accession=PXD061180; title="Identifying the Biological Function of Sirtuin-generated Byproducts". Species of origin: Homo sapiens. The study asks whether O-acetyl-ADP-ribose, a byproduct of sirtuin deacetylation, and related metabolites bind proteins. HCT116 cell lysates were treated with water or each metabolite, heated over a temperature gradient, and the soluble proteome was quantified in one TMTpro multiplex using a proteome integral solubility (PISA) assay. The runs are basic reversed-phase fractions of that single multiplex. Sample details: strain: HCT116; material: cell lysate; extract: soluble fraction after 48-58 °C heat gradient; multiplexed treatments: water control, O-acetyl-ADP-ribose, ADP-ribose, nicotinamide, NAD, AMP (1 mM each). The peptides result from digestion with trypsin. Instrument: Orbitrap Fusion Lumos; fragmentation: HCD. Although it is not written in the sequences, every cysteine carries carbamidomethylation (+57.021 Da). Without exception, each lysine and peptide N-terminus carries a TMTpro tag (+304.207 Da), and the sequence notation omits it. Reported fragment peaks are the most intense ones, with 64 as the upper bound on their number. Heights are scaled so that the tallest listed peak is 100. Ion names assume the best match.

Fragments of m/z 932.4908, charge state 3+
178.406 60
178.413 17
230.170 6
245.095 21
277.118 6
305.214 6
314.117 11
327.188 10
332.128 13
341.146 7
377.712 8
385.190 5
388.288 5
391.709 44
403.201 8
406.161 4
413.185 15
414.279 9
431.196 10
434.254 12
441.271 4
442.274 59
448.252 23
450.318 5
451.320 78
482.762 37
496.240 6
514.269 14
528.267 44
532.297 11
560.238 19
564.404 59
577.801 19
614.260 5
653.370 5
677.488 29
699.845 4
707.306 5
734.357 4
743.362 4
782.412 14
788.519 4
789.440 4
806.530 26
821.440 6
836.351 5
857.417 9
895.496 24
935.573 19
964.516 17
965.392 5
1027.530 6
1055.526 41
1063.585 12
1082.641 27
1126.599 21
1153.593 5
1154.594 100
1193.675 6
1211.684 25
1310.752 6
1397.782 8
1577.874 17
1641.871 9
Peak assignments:
- y1 +K, 451.320
- y2 +L, 564.404
- y3 +L, 677.488
- y4 +E, 806.530
- y5 +E, 935.573
- y6 +F, 1082.641
- y7 +E, 1211.684
- y8 +V, 1310.752
- y9 +S, 1397.782
- y11 +PM(+15.99), 1641.871
- y11 2+, 821.440
- b1 +H, 442.274
- b3 +PN, 653.370
- b3 2+, 327.188
- b4 +E, 782.412
- b4 2+, 391.709
- b5 +I, 895.496
- b5 2+, 448.252
- b6 +C, 1055.526
- b6 2+, 528.267
- b7 +V, 1154.594
- b7 2+, 577.801
- b9 2+ +PM(+15.99), 699.845
- b10 2+ +S, 743.362
- b12 2+ +VE, 857.417
- y4-H2O, 788.519
- y7-H2O, 1193.675
- y11-CH4SO, 1577.874
- y11-CH4SO 2+, 789.440
- b10-H2O 2+, 734.357
- a1, 414.279
- a6, 1027.530
- a7, 1126.599
- int(PM(+15.99)), 245.095
- int(EF), 277.118
- int(PM(+15.99)S-H2O), 314.117
- int(PM(+15.99)S), 332.128
- int(PNE), 341.146
- int(EFE), 406.161
- int(VPM(+15.99)S), 431.196
- int(PM(+15.99)SVE), 560.238
- int(PNEIC), 614.260
- int(PM(+15.99)SVEF), 707.306
- cleaved tag, 305.214
Sequence: HPNEICVPM(+15.99)SVEFEELLK
Certainty: 99%
Mods: oxidation on M9
Chemical formula: C112[13C]14H201N25[15N]4O37S2
Error: -0.9 ppm
Matched intensity: 77%
Backbone bonds with an ion: 15 of 17
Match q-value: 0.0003